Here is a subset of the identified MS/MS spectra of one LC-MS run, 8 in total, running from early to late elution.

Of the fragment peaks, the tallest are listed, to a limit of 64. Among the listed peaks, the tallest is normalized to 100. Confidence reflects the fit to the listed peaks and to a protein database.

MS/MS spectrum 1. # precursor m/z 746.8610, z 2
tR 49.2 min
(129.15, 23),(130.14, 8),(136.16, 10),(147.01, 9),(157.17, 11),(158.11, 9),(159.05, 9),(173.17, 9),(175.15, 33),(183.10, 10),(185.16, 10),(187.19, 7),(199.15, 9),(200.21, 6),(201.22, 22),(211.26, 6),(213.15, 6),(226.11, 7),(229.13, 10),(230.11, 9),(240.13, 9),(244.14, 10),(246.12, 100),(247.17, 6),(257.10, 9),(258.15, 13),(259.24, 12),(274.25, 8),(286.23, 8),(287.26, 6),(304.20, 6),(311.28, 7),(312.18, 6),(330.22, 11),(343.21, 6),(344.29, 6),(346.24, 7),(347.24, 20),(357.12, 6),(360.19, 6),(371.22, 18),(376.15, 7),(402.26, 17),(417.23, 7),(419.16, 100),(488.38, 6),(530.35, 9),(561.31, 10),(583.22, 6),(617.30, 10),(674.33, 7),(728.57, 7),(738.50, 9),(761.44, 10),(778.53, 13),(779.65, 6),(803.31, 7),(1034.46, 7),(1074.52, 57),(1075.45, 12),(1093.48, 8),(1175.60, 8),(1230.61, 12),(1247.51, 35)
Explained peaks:
| m/z | ion |
|---|---|
| 175.15 | y(1) +R |
| 246.12 | y(2) +A |
| 561.31 | y(5) +SLD |
| 1074.52 | y(9) |
| 304.20 | b(2) +RF |
| 419.16 | b(3) +D |
| 617.30 | b(5) +PT |
| 803.31 | b(6) +W |
| 1247.51 | b(10) |
| 157.17 | y(1)-H2O |
| 229.13 | y(2)-NH3 |
| 343.21 | y(3)-H2O |
| 344.29 | y(3)-NH3 |
| 286.23 | b(2)-H2O |
| 1230.61 | b(10)-NH3 |
| 129.15 | a(1) |
| 488.38 | a(4) |
| 402.26 | b(3)-NH3 or b(6)(2+) |
| 159.05 | immonium W |
| 1075.45 | y(9) M+1 |
Hits:
  RFDPTWESLDAR (prob. 99%)
Precursor mass error: -2.1 ppm; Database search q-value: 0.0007; Protein match: Plasma alpha-L-fucosidase (FUCA2, Q9BTY2)

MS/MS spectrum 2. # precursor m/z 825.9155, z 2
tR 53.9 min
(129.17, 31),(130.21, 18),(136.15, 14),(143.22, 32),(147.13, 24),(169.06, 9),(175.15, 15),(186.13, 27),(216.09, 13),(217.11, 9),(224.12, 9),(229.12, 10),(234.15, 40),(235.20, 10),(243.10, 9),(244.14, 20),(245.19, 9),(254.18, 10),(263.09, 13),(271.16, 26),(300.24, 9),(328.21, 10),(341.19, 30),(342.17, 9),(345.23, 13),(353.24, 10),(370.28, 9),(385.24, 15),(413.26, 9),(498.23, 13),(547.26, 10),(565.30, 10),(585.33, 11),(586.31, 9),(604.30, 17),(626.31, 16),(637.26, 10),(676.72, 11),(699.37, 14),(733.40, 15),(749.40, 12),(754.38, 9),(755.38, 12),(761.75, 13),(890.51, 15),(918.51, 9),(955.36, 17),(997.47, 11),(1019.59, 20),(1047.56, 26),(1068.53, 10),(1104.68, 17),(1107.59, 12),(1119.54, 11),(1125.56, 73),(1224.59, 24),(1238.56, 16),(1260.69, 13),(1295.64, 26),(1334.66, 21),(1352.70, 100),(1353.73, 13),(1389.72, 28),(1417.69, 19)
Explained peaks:
| m/z | ion |
|---|---|
| 147.13 | y(1) +K |
| 234.15 | y(2) +S |
| 547.26 | y(5) +PSE |
| 604.30 | y(6) +G |
| 755.38 | y(7) +E(na) |
| 955.36 | y(9) +TV |
| 1068.53 | y(10) +I |
| 1125.56 | y(11) +G |
| 1238.56 | y(12) +L |
| 1295.64 | y(13) +G |
| 1352.70 | y(14) +G |
| 733.40 | y(15)(2+) +I |
| 129.17 | b(2) +GA |
| 186.13 | b(3) +G |
| 413.26 | b(6) +IGG |
| 1047.56 | b(12) |
| 1104.68 | b(13) +G |
| 1417.69 | b(16) +PSE |
| 345.23 | y(3)-H2O |
| 1334.66 | y(14)-H2O |
| 565.30 | b(8)-H2O |
| 271.16 | a(4) |
| 328.21 | a(5) |
| 385.24 | a(6) |
| 498.23 | a(7) |
| 1019.59 | a(12) |
| 1260.69 | a(15) |
| 1389.72 | a(16) |
| 1353.73 | y(14) M+1 |
Hits:
  GAGIGGLGITVEGPSESK with a sodium ion in place of a proton (+21.982 Da); the site is not settled (prob. 90%)
Protein match: Filamin-B (FLNB, O75369)

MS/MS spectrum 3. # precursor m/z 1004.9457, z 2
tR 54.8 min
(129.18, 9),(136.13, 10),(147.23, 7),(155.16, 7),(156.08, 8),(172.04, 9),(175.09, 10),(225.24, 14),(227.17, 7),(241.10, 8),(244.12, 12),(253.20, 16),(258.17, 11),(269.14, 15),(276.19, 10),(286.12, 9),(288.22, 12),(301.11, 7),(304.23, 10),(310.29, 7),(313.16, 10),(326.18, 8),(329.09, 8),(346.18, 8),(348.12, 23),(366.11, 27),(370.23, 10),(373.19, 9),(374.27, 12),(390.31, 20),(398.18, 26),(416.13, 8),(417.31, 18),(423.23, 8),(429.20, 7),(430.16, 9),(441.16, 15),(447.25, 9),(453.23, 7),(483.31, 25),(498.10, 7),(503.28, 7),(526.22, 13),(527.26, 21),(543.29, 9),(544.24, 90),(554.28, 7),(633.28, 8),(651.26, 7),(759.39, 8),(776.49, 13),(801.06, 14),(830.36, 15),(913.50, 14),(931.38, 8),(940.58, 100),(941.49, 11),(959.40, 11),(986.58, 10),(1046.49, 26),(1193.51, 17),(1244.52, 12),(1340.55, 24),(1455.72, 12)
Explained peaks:
| m/z | ion |
|---|---|
| 175.09 | y(1) +R |
| 346.18 | y(3) +NG |
| 483.31 | y(4) +H |
| 759.39 | y(6) +FE |
| 830.36 | y(7) +A |
| 959.40 | y(8) +E |
| 1046.49 | y(9) +S |
| 1193.51 | y(10) +F |
| 1340.55 | y(11) +F |
| 1455.72 | y(12) +D |
| 366.11 | b(3) +LDH |
| 453.23 | b(4) +S |
| 554.28 | b(5) +T |
| 329.09 | y(3)-NH3 |
| 348.12 | b(3)-H2O |
| 651.26 | b(6)-H2O |
| 526.22 | a(5) |
Hits:
  LDHSTDFFSEAFEHNGR (prob. 90%)
Precursor mass error: +2.9 ppm; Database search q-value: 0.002; Protein match: 1,4-alpha-glucan-branching enzyme (GBE1, Q04446)

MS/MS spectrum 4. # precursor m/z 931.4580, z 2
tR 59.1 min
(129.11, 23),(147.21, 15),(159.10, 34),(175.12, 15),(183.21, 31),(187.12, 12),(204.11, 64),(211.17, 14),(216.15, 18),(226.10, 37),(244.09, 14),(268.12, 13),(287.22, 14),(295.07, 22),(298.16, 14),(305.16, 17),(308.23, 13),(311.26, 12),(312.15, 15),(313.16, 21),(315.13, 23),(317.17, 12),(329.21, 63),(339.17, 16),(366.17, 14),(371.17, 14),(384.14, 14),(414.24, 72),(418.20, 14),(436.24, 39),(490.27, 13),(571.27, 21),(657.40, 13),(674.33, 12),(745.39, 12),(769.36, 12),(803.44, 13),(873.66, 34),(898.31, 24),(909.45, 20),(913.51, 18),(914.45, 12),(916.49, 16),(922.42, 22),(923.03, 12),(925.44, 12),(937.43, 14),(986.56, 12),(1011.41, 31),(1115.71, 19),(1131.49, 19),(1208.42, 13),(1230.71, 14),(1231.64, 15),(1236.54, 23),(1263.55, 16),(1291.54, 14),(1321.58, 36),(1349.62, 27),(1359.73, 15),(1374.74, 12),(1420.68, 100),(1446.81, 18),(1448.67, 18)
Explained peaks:
| m/z | ion |
|---|---|
| 147.21 | y(1) +K |
| 204.11 | y(2) +G |
| 317.17 | y(3) +I |
| 414.24 | y(4) +P |
| 1115.71 | y(10) |
| 1230.71 | y(11) +D |
| 1359.73 | y(12) +E |
| 1446.81 | y(13) +S |
| 287.22 | b(3) +ATN |
| 898.31 | b(8) |
| 1011.41 | b(9) +I |
| 1236.54 | b(11) +PQ |
| 1349.62 | b(12) +L |
| 1448.67 | b(13) +V |
| 129.11 | y(1)-H2O |
| 187.12 | y(2)-NH3 |
| 1321.58 | a(12) |
| 1420.68 | a(13) |
| 922.42 | precursor-H2O(2+) |
Hits:
  ATNESEDEIPQLVPIGK with a sodium ion in place of a proton (+21.982 Da) (unlocalised) (prob. 90%)
Protein match: Ribosomal L1 domain-containing protein 1 (RSL1D1, O76021)

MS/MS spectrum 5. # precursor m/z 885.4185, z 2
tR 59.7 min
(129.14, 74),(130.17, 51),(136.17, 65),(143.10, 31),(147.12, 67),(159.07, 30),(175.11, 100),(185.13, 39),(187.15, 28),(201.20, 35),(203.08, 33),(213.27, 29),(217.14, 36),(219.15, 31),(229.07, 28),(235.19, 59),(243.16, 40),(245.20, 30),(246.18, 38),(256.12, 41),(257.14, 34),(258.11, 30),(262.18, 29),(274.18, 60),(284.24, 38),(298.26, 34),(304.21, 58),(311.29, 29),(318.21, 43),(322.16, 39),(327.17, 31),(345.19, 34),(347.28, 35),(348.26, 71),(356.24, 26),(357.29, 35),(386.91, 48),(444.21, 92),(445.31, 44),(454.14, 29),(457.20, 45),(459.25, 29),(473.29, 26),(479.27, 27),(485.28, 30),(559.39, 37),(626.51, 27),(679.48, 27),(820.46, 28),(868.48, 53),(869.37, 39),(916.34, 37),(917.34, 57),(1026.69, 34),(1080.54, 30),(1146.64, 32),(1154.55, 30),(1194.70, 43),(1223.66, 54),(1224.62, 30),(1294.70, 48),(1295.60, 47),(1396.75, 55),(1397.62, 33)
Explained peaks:
| m/z | ion |
|---|---|
| 147.12 | y(1) +K |
| 246.18 | y(2) +V |
| 1223.66 | y(10) |
| 1294.70 | y(11) +A |
| 203.08 | b(2) +MA |
| 318.21 | b(3) +D |
| 1154.55 | b(11) |
| 1396.75 | b(13) +LE |
| 129.14 | y(1)-H2O |
| 356.24 | y(3)-H2O |
| 185.13 | b(2)-H2O |
| 175.11 | a(2) |
| 1224.62 | y(10) M+1 |
| 1295.60 | y(11) M+1 |
| 1397.62 | b(13) M+1 |
Hits:
  MADSAASLEQQLEQVK and a sodium ion in place of a proton (+21.982 Da), position not fixed by the fragments (prob. 90%)
Protein match: Golgin subfamily A member 3 (GOLGA3, Q08378)

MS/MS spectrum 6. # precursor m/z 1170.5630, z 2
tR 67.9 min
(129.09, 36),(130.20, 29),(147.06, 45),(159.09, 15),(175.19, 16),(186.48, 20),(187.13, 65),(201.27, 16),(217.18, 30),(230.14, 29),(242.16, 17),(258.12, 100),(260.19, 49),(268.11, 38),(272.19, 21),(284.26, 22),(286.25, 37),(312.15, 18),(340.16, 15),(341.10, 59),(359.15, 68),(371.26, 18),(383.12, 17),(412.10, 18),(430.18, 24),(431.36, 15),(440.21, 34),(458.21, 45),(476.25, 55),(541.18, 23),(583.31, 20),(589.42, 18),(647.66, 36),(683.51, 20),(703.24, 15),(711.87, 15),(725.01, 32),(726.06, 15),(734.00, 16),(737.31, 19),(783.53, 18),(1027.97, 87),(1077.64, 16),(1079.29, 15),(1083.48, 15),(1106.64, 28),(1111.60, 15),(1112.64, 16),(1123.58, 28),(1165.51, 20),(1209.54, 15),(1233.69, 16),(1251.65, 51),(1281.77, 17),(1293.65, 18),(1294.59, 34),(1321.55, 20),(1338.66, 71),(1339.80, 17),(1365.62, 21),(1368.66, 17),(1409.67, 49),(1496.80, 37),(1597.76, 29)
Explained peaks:
| m/z | ion |
|---|---|
| 147.06 | y(1) +K |
| 260.19 | y(2) +L |
| 476.25 | y(4) +SE |
| 589.42 | y(5) +L |
| 1251.65 | y(11) |
| 1338.66 | y(12) +S |
| 1409.67 | y(13) +A |
| 1496.80 | y(14) +S |
| 1597.76 | y(15) +T |
| 1027.97 | y(19)(2+) |
| 1077.64 | y(20)(2+) +V |
| 187.13 | b(2) +GE |
| 286.25 | b(3) +V |
| 383.12 | b(4) +P |
| 129.09 | y(1)-H2O |
| 242.16 | y(2)-H2O |
| 371.26 | y(3)-H2O |
| 458.21 | y(4)-H2O |
| 1233.69 | y(11)-H2O |
| 1321.55 | y(12)-NH3 |
| 268.11 | b(3)-H2O |
| 159.09 | a(2) |
| 258.12 | a(3) |
| 1339.80 | y(12) M+1 |
Hits:
  GEVPC(cam)TVTSASPLEEATLSELK, carrying a sodium ion in place of a proton (+21.982 Da) at an undetermined site (prob. 90%)
Protein match: ATP synthase peripheral stalk subunit OSCP, mitochondrial (ATP5PO, P48047)

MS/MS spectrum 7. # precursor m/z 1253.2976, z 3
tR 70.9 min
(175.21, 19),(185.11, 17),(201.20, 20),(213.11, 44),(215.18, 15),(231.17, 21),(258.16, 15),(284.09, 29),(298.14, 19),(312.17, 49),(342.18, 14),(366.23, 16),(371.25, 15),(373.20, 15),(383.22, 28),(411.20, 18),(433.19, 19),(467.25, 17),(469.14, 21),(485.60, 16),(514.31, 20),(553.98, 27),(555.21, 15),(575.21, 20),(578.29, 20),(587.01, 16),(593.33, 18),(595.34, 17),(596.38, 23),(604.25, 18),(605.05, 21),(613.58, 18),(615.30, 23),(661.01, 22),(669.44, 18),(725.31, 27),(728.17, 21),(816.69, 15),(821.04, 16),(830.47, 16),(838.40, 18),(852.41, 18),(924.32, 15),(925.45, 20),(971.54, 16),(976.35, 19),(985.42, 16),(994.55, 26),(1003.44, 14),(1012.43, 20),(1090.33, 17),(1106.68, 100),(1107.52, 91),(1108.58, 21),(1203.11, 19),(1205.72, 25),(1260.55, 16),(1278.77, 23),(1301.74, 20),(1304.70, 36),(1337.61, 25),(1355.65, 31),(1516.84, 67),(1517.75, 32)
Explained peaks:
| m/z | ion |
|---|---|
| 175.21 | y(1) +R |
| 514.31 | y(4) +PIE |
| 615.30 | y(5) +T |
| 1106.68 | y(10) |
| 553.98 | y(10)(2+) |
| 1205.72 | y(11) +V |
| 1304.70 | y(12) +V |
| 1516.84 | y(14) +PD |
| 366.23 | b(3) +VEH |
| 467.25 | b(4) +T |
| 596.38 | b(5) +E |
| 725.31 | b(6) +E |
| 838.40 | b(7) +L |
| 925.45 | b(8) +S |
| 1012.43 | b(9) +S |
| 1355.65 | b(12) +ITE |
| 578.29 | b(5)-H2O |
| 994.55 | b(9)-H2O |
| 1337.61 | b(12)-H2O |
| 201.20 | a(2) |
| 1517.75 | y(14) M+1 |
Hits:
  VEHTEELSSITEVVTTEENIPDVVPGSHLTPIER selected as M+1 (prob. 99%)
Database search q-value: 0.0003; Protein match: Interferon gamma receptor 1 (IFNGR1, P15260)

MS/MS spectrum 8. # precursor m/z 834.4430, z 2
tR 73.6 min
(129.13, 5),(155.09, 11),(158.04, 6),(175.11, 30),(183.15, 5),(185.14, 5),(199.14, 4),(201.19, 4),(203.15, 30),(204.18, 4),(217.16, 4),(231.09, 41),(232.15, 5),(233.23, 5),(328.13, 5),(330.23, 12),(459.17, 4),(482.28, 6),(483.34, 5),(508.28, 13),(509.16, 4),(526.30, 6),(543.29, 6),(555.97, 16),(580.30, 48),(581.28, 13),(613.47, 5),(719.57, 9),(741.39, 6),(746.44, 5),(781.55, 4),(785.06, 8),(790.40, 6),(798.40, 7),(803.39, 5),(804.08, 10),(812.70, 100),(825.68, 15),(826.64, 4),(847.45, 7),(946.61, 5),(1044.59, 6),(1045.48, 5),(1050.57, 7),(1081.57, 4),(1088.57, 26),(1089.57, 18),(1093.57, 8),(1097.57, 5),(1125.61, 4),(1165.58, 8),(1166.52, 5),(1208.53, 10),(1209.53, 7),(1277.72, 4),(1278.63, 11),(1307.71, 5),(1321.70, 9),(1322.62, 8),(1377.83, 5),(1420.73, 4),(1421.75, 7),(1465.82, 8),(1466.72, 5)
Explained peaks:
| m/z | ion |
|---|---|
| 175.11 | y(1) +R |
| 543.29 | y(5) |
| 741.39 | y(7) +PT |
| 1088.57 | y(10) +FVT |
| 613.47 | y(11)(2+) +D(na) |
| 719.57 | y(13)(2+) +VL |
| 785.06 | y(14)(2+) +M |
| 231.09 | b(2) +VM |
| 330.23 | b(3) +V |
| 580.30 | b(5) +LD(na) |
| 1125.61 | b(10) |
| 158.04 | y(1)-NH3 |
| 526.30 | y(5)-NH3 |
| 1208.53 | y(11)-NH3 |
| 1321.70 | y(12)-NH3 |
| 1420.73 | y(13)-NH3 |
| 203.15 | a(2) |
| 798.40 | a(7) |
| 1097.57 | a(10) |
| 1307.71 | a(12) |
| 1465.82 | a(14) |
| 825.68 | precursor-H2O(2+) |
| 581.28 | b(5) M+1 |
| 1089.57 | y(10) M+1 |
| 1209.53 | y(11)-NH3 M+1 |
| 1322.62 | y(12)-NH3 M+1 |
Hits:
  VMVLDFVTPTPLGTR with a sodium ion in place of a proton (+21.982 Da) (unlocalised) (prob. 90%)
Protein match: Thioredoxin reductase 1, cytoplasmic (TXNRD1, Q16881)

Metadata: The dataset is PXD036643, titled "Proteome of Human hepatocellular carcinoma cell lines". Organism: Homo sapiens. The sample: run type: fraction series; strain: HCCLM3; material: cultured cells; health: hepatocellular carcinoma; medium: DMEM with 10% fetal bovine serum; extract: whole-cell lysate tryptic peptides, high-pH reversed-phase fractionated; fraction: 3. Cleaved with trypsin. Spectra from Q Exactive HF, fragmentation method HCD. Fragment m/z values are accurate only to about 0.5.